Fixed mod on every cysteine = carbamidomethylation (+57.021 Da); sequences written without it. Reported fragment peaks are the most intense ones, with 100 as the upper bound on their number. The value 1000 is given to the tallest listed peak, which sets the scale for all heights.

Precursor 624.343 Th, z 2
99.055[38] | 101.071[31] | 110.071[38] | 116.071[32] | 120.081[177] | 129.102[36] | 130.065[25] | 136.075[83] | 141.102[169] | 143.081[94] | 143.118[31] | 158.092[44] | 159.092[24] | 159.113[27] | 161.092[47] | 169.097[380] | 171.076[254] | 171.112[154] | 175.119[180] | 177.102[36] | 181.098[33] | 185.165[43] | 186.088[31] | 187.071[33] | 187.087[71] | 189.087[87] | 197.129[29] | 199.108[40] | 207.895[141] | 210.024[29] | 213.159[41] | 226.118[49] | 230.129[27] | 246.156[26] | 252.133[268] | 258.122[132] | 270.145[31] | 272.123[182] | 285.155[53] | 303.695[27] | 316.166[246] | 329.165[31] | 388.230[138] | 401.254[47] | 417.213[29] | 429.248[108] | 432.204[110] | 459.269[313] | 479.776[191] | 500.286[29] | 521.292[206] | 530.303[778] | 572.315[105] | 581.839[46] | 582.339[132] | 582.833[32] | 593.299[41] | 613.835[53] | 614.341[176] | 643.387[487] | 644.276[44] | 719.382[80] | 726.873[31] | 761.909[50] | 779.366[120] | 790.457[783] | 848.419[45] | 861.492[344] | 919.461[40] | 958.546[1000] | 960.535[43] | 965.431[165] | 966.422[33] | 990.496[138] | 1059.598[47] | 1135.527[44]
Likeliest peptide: TSTPAFLAAAAAR - very strong
PTMs: none | Calculated monoisotopic mass: 1246.6670 Da | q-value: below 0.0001 | Neutral mass: 1246.671 Da | Stretches of unproven order: T1-S2
Peak annotations:
- y10, 958.546
- y8, 790.457
- y6, 530.303
- y7, 643.387
- internal-PA, 169.097
- y9, 861.492
- y5, 459.269
- internal-TPA-H2O, 252.133
- b2-H2O, 171.076
- internal-PAF, 316.166
- y11-H2O^2, 521.292
- y10^2, 479.776
- b3-H2O, 272.123
- y1, 175.119
- imm(F), 120.081
- internal-PA-CO, 141.102
- internal-TP-CO, 171.112
- y4, 388.230
- internal-PAFL, 429.248
- internal-AA, 143.081
- b2, 189.087
- internal-AAAA, 285.155
- a2, 161.092
- y11, 1059.598
- y1-NH3, 158.092
- internal-TP, 199.108
- internal-TP-H2O, 181.098
- internal-TPA, 270.145
- internal-TPAF, 417.213
- internal-PAFLA, 500.286
- y2, 246.156
Likely interfering peptide: AWAAEFGPSGVR, charge 2, m/z 624.31; its peaks: b2 258.122, y6 572.315, y7 719.382, y8 848.419, y9 919.461, y10 990.496

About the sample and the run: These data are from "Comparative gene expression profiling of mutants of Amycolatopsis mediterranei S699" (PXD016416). Derived from Amycolatopsis mediterranei S699. Recorded for this sample: material: cells. Enzymatic digestion was performed using trypsin. Spectrometer: Q Exactive.